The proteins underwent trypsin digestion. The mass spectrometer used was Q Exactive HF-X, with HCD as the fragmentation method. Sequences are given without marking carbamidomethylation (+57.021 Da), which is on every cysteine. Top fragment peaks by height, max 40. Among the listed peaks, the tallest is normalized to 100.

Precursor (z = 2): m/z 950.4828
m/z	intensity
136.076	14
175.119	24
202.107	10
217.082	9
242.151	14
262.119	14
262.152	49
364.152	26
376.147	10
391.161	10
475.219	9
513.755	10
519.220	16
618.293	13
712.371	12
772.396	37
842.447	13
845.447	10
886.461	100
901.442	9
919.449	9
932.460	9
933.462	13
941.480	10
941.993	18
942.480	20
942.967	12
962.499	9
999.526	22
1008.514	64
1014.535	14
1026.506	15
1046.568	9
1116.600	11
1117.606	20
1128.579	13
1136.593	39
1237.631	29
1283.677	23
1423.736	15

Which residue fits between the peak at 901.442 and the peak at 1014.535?
The spacing of 113.093 matches leucine or isoleucine (L/I), whose residue mass is 113.084.

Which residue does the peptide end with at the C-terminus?
Arginine, R.

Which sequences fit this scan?
TDFISVTHINPGGIADSR, very strong, 99%

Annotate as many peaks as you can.
175.12 y1, 217.08 b2, 242.15 internal-GIA, 262.15 y2, 364.15 b3, 712.37 y14(2+), 772.40 y8, 842.45 y16(2+), 901.44 b8, 941.48 precursor-H2O(2+), 999.53 y10, 1014.54 b9, 1128.58 b10, 1136.59 y11, 1237.63 y12, 1423.74 y14

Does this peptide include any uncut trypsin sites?
There are none.

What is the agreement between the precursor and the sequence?
Since the calculated m/z is 950.4816, the error works out to +1.3 ppm.

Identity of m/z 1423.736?
It is y14 at m/z 1423.736: the last 14 residues (SVTHINPGGIADSR), charge 1+.